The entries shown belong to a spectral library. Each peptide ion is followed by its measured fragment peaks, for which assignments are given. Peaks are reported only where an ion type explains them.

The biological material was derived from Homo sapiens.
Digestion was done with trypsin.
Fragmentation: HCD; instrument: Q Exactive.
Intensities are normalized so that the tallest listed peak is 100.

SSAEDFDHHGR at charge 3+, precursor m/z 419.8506
<pre>
120.082	39.4 <imm F>
131.083	68.9 <internal-SA-CO>
147.078	74.5 <a2>
157.062	32.4 <b2-H2O>
159.077	49.8 <internal-SA>
173.093	44.2 <internal-AE-CO>
175.073	53.6 <b2>
175.120	100.0 <y1>
201.088	31.3 <internal-AE>
232.142	66.8 <y2>
253.635	37.4 <y4²⁺>
369.202	94.5 <y3>
375.679	13.7 <y6-H2O²⁺>
442.197	32.7 <y7²⁺>
497.712	37.1 <y8-H2O²⁺>
506.262	94.3 <y4>
542.243	26.0 <y9²⁺>
621.291	36.9 <y5>
768.362	31.6 <y6>
883.387	34.6 <y7>
</pre>
Estimated probability: 99%

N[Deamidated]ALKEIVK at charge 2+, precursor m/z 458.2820
<pre>
129.103	100.0 <y1-H2O>
130.087	60.4 <y1-NH3>
147.114	73.4 <y1>
159.078	62.1 <a2>
187.073	29.8 <b2>
240.136	9.3 <internal-KE-H2O>
242.189	13.5 <internal-LK>
243.136	9.3 <internal-EI>
246.184	23.2 <y2>
258.146	9.6 <internal-KE>
359.266	13.7 <y3>
365.251	20.1 <y6²⁺>
371.232	19.5 <internal-LKE>
400.769	28.3 <y7²⁺>
428.252	10.4 <b4>
449.771	21.1 <precursor-NH3²⁺>
470.303	24.9 <y4-H2O>
484.318	9.4 <internal-LKEI>
488.314	29.3 <y4>
539.290	15.6 <b5-H2O>
557.297	39.8 <b5>
616.408	52.3 <y5>
670.382	35.9 <b6>
729.492	43.3 <y6>
769.455	10.4 <b7>
</pre>
Estimated probability: 99%

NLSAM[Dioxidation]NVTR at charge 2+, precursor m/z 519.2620
<pre>
175.120	9.1 <y1>
200.141	63.1 <a2>
211.109	7.3 <b2-NH3>
228.136	15.3 <b2>
259.142	1.7 <y2-NH3>
276.170	6.4 <y2>
278.082	3.0 <internal-M[Dioxidation]N>
315.169	1.7 <b3>
375.238	3.0 <y3>
472.260	3.7 <y4-NH3>
489.285	7.9 <y4>
652.313	11.4 <y5>
723.352	27.9 <y6>
792.372	3.2 <y7-H2O>
810.384	100.0 <y7>
</pre>
Estimated probability: 90%

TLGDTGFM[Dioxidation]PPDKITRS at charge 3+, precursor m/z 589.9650
<pre>
120.082	16.8 <imm F>
143.119	13.5 <internal-LG-CO>
171.114	7.0 <internal-LG>
187.146	100.0 <a2>
215.141	18.7 <b2>
306.147	5.4 <internal-TGF>
363.201	5.3 <y3>
368.130	4.7 <internal-GFM[Dioxidation]>
408.735	5.9 <y7²⁺>
457.263	29.2 <y8²⁺>
469.180	4.8 <internal-TGFM[Dioxidation]>
538.776	8.4 <y9²⁺>
604.382	12.8 <y5>
640.818	8.5 <y11²⁺>
691.346	9.3 <y12²⁺>
777.374	13.2 <y14²⁺>
816.466	11.7 <y7>
913.517	50.7 <y8>
</pre>
Estimated probability: 90%